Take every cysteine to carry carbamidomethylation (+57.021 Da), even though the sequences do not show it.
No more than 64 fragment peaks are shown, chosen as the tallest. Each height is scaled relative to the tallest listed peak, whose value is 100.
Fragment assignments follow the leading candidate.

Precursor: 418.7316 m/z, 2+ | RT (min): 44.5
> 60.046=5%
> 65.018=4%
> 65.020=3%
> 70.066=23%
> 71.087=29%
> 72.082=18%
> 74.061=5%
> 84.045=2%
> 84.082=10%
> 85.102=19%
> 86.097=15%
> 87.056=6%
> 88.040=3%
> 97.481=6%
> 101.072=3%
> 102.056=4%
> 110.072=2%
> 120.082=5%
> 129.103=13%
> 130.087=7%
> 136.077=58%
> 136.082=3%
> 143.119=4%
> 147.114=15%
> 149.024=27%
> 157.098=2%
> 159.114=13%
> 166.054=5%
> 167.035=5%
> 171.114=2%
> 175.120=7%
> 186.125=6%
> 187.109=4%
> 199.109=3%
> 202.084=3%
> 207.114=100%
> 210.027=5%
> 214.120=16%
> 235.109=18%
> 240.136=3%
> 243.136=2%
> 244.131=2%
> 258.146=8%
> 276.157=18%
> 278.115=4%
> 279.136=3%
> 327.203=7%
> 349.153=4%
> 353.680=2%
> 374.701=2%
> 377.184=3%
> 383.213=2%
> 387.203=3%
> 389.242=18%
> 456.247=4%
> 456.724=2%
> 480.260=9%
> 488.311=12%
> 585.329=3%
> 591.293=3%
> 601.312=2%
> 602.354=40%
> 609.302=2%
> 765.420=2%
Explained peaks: 60.05 a1, 72.08 Imm-V, 84.05 Imm-E-H2O, 84.08 Imm-K-NH3, 86.10 Imm-L/I, 87.06 Imm-N, 102.06 Imm-E, 120.08 Imm-F, 129.10 y1-H2O, 130.09 y1-NH3, 147.11 y1, 186.13 int VN-CO, 207.11 a2, 214.12 int VN, 235.11 b2, 243.14 int LE, 258.15 y2-H2O, 276.16 y2, 327.20 int VNL, 389.24 y3, 456.25 int VNLE, 585.33 y5-NH3, 602.35 y5
Possible sequences:
1. SFVNLEK (confidence 40%)
2. FSNIVEK (confidence 20%)
3. something else (confidence 40%)
Neutral mass: 835.449 Da

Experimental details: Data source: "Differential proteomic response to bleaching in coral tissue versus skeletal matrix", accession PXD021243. Sample details: organism: Montipora capitata; material: skeletal matrix; treatment: non-bleached. Protease for the digest: trypsin. Mass spectrometer Q Exactive, fragmentation HCD.